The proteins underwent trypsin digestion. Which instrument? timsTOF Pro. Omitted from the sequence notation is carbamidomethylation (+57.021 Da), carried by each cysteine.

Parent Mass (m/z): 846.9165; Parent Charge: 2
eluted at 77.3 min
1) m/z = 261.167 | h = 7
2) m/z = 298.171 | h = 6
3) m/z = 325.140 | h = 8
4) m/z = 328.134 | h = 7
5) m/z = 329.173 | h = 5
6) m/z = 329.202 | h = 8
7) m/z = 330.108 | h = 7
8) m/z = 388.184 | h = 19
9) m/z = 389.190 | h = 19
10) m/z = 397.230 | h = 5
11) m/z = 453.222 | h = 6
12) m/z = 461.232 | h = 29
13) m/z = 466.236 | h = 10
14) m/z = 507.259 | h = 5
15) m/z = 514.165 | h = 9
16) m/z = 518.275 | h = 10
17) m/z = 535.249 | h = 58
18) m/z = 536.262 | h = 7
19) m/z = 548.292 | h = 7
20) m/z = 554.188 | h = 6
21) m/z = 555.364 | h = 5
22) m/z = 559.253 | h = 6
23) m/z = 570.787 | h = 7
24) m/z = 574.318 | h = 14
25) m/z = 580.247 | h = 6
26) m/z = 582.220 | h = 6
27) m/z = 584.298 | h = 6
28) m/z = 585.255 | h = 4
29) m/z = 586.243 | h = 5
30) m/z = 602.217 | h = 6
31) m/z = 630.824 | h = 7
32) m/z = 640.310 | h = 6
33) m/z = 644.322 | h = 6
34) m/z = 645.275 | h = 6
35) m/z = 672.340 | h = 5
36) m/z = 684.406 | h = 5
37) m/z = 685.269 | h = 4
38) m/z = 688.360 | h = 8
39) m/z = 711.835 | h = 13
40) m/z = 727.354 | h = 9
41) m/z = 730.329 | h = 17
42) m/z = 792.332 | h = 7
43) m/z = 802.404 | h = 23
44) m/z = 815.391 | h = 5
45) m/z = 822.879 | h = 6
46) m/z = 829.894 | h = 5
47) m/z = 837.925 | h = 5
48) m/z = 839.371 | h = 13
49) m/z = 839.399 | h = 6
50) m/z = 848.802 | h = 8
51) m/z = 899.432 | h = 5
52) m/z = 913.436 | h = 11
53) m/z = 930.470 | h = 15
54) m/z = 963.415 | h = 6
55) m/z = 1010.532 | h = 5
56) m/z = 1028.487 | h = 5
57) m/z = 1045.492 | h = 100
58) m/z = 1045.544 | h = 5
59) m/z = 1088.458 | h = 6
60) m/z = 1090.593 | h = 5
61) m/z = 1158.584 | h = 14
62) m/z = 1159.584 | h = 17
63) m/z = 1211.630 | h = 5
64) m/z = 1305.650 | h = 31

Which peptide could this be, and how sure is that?
[Gln->pyro-Glu]-QYIFIDQNNIDQAK
Confidence in the match: 0.99

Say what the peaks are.
1045.492: y9; 535.249: b4; 1305.650: y11; 461.232: y4; 802.404: y7; 388.184: b3; 1159.584: y10 iso1; 930.470: y8; 574.318: y5; 1158.584: y10; 913.436: y8-NH3; 688.360: y6; 570.787: y10-H2O++; 644.322: y11-H2O++; 507.259: a4; 837.925: prec-H2O++

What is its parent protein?
Alpha-2-macroglobulin-like protein 1 (A0A8C2JVD3, Cyprinus carpio), residues 1088 to 1101; the same sequence is also encoded elsewhere (other genes: 12).

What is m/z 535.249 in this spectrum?
The ion at m/z 535.249 is b4, corresponding to the first 4 residues (QYIF), charge 1+.